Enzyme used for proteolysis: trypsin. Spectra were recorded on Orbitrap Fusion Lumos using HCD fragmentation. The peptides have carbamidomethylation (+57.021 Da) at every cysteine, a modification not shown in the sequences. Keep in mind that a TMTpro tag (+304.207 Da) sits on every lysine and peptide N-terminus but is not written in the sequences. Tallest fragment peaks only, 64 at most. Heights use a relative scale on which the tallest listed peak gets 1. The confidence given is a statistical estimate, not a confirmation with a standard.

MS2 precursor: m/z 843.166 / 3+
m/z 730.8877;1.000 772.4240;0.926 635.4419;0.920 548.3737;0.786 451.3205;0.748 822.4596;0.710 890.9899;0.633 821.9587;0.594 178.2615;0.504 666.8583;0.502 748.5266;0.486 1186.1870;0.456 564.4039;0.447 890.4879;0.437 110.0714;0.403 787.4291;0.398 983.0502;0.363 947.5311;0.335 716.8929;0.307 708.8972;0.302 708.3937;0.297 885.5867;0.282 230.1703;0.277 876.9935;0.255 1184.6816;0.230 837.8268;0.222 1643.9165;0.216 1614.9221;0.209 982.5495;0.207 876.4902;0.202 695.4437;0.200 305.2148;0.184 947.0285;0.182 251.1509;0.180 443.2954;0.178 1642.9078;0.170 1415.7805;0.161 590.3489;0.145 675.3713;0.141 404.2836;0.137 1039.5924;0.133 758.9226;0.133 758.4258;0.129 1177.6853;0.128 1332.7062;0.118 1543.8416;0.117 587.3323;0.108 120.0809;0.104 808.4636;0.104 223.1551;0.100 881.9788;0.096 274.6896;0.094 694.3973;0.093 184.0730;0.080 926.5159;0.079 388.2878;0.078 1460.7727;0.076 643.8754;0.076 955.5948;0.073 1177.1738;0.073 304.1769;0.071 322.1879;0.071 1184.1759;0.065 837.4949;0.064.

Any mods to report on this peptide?
None.

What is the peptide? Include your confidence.
VADRLEANLEQVHLALK
P(correct): 0.99

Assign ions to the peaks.
451.32: y1
564.40: y2
635.44: y3
748.53: y4
885.59: y5
443.30: y5^2+
404.28: b1
590.35: b3
587.33: b8^2+
643.88: b9^2+
1415.78: b10
708.39: b10^2+
1543.84: b11
772.42: b11^2+
1642.91: b12
821.96: b12^2+
890.49: b13^2+
947.03: b14^2+
982.55: b15^2+
881.98: b13-NH3^2+
1614.92: a12
837.49: p-NH3^3+
223.16: int(HL-CO)
251.15: int(HL)
322.19: int(HLA)
110.07: imm. H
305.21: cleaved tag
708.90: b10^2+ M+1
822.46: b12^2+ M+1
890.99: b13^2+ M+1
947.53: b14^2+ M+1
983.05: b15^2+ M+1
1643.92: b12 M+1